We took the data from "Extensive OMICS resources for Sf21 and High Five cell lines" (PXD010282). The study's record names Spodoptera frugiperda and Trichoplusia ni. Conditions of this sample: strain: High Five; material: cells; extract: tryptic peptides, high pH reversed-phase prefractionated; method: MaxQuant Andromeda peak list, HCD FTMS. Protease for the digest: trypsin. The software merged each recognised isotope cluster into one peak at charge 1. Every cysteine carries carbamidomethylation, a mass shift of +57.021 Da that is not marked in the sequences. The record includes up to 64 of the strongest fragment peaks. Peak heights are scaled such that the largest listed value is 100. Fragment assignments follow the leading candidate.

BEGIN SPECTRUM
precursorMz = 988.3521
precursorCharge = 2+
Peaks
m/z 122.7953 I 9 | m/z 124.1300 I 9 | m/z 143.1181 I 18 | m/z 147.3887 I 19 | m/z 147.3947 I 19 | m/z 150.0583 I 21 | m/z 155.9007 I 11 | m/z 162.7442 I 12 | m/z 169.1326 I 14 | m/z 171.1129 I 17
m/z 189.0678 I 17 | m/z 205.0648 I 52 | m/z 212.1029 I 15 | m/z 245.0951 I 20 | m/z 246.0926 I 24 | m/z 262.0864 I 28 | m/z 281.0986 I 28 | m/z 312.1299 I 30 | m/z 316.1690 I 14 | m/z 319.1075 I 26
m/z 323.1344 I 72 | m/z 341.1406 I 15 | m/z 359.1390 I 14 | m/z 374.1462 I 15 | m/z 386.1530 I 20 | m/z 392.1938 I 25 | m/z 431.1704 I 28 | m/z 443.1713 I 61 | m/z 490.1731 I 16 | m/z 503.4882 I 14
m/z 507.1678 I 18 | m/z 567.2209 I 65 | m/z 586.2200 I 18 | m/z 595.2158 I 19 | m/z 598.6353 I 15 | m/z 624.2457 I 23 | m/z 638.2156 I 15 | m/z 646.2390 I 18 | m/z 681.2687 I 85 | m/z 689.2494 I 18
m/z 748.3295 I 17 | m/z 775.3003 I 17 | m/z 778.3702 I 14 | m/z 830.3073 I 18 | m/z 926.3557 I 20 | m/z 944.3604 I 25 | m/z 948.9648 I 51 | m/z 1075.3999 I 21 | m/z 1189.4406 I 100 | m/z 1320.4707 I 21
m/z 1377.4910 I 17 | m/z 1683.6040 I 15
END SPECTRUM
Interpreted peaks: [(150.0583, "y(1)"), (281.0986, "y(2)"), (341.1406, "b(3)"), (830.3073, "b(8)"), (944.3604, "b(10)"), (1075.3999, "b(11)"), (1189.4406, "b(13)"), (1320.4707, "b(14)"), (1377.4910, "b(15)"), (323.1344, "b(3)-18"), (567.2209, "b(5)-18"), (624.2457, "b(6)-18"), (681.2687, "b(7)-18"), (926.3557, "b(10)-18"), (189.0678, "internal-GM"), (205.0648, "internal-M[Oxidation]G"), (212.1029, "internal-PN"), (245.0951, "internal-PM[Oxidation]"), (262.0864, "internal-M[Oxidation]GG"), (319.1075, "internal-GGM[Oxidation]G"), (359.1390, "internal-NPM[Oxidation]")]
Possible identities:
  EPNPM[Oxidation]GGMGGMGGMGGM[Oxidation]GGMM	medium
  EPNPM[Oxidation]GGMGGMGGM[Oxidation]GGMGGMM	very low
Measured neutral mass: 1974.690 Da